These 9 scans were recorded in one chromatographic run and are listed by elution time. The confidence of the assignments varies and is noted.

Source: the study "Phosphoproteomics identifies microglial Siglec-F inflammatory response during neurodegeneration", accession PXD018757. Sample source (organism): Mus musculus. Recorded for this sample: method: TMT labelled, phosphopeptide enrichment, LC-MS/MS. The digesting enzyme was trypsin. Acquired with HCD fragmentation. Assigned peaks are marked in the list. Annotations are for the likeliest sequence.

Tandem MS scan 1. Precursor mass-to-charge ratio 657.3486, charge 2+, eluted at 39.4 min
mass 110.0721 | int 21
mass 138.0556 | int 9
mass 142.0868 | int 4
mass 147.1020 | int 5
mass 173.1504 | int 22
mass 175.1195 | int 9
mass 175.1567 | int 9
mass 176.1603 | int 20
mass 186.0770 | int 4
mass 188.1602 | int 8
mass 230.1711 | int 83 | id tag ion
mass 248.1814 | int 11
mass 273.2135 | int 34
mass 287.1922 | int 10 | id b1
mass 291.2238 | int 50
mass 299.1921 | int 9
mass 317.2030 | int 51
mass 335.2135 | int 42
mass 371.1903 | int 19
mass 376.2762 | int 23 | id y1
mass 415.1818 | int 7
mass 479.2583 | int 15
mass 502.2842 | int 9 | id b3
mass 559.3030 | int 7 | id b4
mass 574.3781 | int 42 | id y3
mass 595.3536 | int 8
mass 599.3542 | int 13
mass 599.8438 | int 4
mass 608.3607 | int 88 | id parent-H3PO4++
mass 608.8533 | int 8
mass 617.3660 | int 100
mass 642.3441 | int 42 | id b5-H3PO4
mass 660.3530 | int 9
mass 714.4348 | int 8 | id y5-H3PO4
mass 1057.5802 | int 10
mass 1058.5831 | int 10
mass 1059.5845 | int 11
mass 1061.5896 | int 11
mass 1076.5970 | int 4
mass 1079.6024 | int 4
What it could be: {"[TMT6plex]-GTNGT[Phospho]PTK[TMT6plex]": "98%"}
Mods: a TMT 6/10/11-plex tag on the N-terminus, phosphorylation on T5 and a TMT 6/10/11-plex tag on K8
Elemental formula: C47[13C]8H95N12[15N]2O20P
Explained intensity: 37%
Cleavages seen: 5 of 7

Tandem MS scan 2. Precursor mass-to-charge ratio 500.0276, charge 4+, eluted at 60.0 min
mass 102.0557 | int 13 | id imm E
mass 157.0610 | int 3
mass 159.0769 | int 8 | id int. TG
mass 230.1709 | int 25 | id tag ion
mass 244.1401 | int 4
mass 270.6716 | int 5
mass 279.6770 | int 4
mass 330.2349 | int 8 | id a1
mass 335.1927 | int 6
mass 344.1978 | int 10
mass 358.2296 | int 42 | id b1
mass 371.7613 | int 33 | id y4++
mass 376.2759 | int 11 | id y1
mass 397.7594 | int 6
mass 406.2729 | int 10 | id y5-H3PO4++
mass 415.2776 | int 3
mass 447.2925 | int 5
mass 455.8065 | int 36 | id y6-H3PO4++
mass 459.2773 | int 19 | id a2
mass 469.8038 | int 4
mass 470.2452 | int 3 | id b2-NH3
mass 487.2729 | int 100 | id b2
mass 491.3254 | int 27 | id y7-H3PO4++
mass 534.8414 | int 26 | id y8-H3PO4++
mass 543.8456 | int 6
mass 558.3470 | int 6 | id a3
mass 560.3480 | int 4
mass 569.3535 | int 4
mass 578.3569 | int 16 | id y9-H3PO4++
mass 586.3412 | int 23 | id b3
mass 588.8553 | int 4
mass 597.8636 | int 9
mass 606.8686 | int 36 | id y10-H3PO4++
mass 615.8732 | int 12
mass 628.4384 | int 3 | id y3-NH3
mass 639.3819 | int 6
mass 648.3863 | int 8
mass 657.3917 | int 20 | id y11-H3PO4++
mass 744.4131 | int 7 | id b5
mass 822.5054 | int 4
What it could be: {"[TMT6plex]-QEVTGSSAVS[Phospho]PIRK[TMT6plex]": "98%"}
Mods: a TMT 6/10/11-plex tag on the N-terminus, phosphorylation on S10 and a TMT 6/10/11-plex tag on K14
Elemental formula: C77[13C]8H148N21[15N]2O29P
Explained intensity: 82%
Cleavages seen: 6 of 13

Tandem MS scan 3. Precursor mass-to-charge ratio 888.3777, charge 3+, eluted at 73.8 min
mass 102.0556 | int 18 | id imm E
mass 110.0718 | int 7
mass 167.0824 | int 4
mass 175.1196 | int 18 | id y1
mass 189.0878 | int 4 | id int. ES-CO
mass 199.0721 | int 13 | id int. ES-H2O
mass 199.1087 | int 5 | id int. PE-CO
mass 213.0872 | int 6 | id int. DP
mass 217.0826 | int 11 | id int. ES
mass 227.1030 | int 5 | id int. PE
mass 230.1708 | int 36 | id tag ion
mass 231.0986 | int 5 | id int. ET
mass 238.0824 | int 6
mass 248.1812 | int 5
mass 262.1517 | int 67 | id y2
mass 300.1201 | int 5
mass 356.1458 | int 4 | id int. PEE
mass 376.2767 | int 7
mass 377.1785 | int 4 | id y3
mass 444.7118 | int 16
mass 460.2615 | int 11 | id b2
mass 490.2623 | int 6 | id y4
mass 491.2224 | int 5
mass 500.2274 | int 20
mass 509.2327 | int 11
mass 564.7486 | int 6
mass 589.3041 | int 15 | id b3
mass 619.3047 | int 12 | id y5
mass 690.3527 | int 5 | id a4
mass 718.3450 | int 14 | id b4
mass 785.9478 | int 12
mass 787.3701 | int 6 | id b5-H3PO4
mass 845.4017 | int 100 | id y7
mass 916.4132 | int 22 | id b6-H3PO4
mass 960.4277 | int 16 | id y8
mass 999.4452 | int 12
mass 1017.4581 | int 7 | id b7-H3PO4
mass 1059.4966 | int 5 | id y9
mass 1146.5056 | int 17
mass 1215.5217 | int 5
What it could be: {"[TMT6plex]-TEEES[Phospho]ETESEGSVDPEELDSR": "85%", "[TMT6plex]-TEEESET[Phospho]ESEGSVDPEELDSR": "15%"}
Mods: a TMT 6/10/11-plex tag on the N-terminus and phosphorylation on S5
Elemental formula: C100[13C]4H165N25[15N]O53P
Explained intensity: 75%
Cleavages seen: 11 of 20

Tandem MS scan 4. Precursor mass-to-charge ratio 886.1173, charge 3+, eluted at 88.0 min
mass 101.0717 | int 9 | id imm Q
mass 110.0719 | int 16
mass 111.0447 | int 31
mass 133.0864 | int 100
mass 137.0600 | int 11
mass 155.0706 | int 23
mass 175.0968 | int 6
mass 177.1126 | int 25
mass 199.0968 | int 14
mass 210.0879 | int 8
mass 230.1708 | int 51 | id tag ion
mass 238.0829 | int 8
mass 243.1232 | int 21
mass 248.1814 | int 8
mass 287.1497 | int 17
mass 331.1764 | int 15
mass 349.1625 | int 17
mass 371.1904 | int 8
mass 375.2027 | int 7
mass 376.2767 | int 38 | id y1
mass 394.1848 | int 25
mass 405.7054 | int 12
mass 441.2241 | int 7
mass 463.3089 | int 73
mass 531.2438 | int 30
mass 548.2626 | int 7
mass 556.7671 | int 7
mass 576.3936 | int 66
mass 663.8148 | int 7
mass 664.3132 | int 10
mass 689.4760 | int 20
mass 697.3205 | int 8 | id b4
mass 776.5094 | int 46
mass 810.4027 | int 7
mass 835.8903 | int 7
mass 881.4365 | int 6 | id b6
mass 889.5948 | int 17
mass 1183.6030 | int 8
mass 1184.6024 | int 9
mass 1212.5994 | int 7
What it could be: {"[TMT6plex]-TS[Phospho]AQAISTWVES[Phospho]K[TMT6plex]TDGK[TMT6plex]": "10%", "[TMT6plex]-T[Phospho]SAQAISTWVES[Phospho]K[TMT6plex]TDGK[TMT6plex]": "10%", "[TMT6plex]-SSVTTAGHHHNNPGSGYM[Oxidation]LSK[TMT6plex]": "10%", "[TMT6plex]-T[Phospho]SAQAIS[Phospho]TWVESK[TMT6plex]TDGK[TMT6plex]": "10%"}

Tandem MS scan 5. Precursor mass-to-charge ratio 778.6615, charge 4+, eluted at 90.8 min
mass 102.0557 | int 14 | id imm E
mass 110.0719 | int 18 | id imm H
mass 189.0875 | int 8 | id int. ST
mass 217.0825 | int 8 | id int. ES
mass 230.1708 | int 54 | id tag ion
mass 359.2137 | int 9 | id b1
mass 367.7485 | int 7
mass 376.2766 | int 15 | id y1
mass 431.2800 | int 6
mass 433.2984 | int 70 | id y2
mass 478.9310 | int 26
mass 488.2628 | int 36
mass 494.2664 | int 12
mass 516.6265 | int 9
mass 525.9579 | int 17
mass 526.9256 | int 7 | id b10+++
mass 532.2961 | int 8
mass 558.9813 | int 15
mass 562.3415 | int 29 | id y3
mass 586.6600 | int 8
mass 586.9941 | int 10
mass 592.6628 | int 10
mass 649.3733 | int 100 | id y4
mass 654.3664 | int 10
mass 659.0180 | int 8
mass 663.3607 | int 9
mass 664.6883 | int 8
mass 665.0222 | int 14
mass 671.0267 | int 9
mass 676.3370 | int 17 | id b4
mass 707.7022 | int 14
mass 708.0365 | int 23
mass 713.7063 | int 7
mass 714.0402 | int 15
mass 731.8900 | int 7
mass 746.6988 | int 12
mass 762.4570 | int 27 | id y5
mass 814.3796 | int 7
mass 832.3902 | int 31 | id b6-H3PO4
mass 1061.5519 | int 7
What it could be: {"[TMT6plex]-ESTESS[Phospho]PGK[TMT6plex]HLVTSEELISEGK[TMT6plex]": "60%", "[TMT6plex]-ESTES[Phospho]SPGK[TMT6plex]HLVTSEELISEGK[TMT6plex]": "15%", "[TMT6plex]-ESTESSPGK[TMT6plex]HLVTS[Phospho]EELISEGK[TMT6plex]": "5%"}

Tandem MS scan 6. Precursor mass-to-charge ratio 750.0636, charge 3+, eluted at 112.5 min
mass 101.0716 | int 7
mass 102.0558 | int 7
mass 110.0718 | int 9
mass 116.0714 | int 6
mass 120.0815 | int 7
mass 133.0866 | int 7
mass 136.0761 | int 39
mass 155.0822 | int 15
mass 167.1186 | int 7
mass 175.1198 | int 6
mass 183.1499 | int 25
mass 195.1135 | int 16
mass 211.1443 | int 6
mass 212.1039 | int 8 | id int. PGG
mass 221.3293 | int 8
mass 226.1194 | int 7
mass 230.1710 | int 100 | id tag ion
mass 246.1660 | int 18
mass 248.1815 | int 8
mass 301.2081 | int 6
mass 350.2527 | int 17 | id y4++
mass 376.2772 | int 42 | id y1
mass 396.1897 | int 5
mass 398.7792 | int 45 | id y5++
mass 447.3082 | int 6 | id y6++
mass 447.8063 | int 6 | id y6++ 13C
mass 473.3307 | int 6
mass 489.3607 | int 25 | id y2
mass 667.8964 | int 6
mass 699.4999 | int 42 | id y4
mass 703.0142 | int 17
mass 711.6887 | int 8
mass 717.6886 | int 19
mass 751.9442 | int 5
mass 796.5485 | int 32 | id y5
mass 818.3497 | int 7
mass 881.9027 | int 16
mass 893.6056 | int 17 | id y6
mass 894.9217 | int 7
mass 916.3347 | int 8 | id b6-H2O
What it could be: {"[TMT6plex]-TSSM[Oxidation]DS[Phospho]PGGPLPPPLLK[TMT6plex]": "25%", "[TMT6plex]-TS[Phospho]SM[Oxidation]DSPGGPLPPPLLK[TMT6plex]": "25%", "[TMT6plex]-TSS[Phospho]M[Oxidation]DSPGGPLPPPLLK[TMT6plex]": "25%", "[TMT6plex]-T[Phospho]SSM[Oxidation]DSPGGPLPPPLLK[TMT6plex]": "15%"}

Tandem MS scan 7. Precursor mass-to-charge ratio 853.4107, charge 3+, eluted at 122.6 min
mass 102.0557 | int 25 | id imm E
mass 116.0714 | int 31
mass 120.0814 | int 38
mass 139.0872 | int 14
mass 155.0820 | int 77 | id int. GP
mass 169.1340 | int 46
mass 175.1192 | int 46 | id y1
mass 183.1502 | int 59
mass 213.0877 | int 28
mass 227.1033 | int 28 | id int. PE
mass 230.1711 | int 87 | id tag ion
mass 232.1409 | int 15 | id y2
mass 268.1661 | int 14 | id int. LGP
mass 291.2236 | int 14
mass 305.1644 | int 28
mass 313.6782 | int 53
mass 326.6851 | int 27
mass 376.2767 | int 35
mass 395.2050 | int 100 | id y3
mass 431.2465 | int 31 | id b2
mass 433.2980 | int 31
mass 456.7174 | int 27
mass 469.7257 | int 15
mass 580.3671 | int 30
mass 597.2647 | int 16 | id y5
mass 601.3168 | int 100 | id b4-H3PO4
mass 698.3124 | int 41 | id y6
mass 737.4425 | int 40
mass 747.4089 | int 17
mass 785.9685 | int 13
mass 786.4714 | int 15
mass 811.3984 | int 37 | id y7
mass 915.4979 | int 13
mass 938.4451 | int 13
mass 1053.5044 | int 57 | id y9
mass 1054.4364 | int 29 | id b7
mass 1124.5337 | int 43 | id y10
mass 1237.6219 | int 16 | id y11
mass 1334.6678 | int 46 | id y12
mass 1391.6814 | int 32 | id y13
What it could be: {"[TMT6plex]-SNTS[Phospho]PEELGPLANQLTSDYGR": "70%", "[TMT6plex]-SNT[Phospho]SPEELGPLANQLTSDYGR": "25%"}

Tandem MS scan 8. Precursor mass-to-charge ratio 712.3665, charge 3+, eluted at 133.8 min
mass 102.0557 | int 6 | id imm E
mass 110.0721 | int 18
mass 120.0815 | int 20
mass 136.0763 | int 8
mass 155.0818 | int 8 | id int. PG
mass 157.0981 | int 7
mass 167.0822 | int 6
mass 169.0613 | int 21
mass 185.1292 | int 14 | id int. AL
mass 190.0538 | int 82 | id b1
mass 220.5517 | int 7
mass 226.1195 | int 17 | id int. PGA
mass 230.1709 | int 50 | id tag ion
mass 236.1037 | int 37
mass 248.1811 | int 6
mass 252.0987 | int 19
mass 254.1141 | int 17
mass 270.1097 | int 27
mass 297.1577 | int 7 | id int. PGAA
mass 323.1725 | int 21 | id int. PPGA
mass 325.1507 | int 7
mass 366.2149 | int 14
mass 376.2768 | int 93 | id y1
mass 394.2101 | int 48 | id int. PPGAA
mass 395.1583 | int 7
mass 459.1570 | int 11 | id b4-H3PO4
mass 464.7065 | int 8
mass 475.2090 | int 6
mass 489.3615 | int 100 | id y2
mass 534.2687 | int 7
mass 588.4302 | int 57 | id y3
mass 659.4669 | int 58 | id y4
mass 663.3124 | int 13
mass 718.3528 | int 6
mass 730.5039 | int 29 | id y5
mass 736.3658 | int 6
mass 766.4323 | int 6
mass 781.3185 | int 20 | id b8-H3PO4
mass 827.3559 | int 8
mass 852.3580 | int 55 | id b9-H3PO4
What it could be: {"[Acetyl]-M[Oxidation]EGT[Phospho]PPGAAPSSALAAVLK[TMT6plex]": "98%"}
Mods: acetylation on the N-terminus, oxidation on M1, phosphorylation on T4 and a TMT 6/10/11-plex tag on K19
Elemental formula: C87[13C]4H153N21[15N]O32PS
Explained intensity: 71%
Cleavages seen: 6 of 18

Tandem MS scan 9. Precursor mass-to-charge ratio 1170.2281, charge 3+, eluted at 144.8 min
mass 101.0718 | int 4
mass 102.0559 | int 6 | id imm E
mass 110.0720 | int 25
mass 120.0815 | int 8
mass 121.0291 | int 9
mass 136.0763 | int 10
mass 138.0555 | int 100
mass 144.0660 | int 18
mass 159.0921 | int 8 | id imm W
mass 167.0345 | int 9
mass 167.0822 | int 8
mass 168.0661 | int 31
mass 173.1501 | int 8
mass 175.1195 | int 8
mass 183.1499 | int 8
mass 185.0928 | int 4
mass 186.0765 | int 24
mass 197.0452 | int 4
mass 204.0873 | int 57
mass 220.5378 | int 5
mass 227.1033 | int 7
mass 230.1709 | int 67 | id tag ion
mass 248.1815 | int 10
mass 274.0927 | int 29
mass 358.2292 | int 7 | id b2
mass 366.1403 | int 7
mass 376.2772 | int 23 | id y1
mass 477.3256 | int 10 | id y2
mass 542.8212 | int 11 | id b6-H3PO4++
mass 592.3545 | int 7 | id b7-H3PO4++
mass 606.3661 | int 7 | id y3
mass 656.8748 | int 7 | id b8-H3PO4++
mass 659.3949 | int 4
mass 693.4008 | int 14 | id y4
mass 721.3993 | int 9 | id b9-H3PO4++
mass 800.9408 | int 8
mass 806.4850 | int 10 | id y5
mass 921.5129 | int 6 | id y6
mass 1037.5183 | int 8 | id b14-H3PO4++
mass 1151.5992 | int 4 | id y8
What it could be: {"[TMT6plex]-GAWK[TMT6plex]NS[Phospho]VEEWTTEDWTEDLSETK[TMT6plex]": "99%"}
Mods: a TMT 6/10/11-plex tag on the N-terminus, a TMT 6/10/11-plex tag on K4, phosphorylation on S6 and a TMT 6/10/11-plex tag on K23
Elemental formula: C144[13C]12H234N32[15N]3O54P
Explained intensity: 33%
Cleavages seen: 8 of 22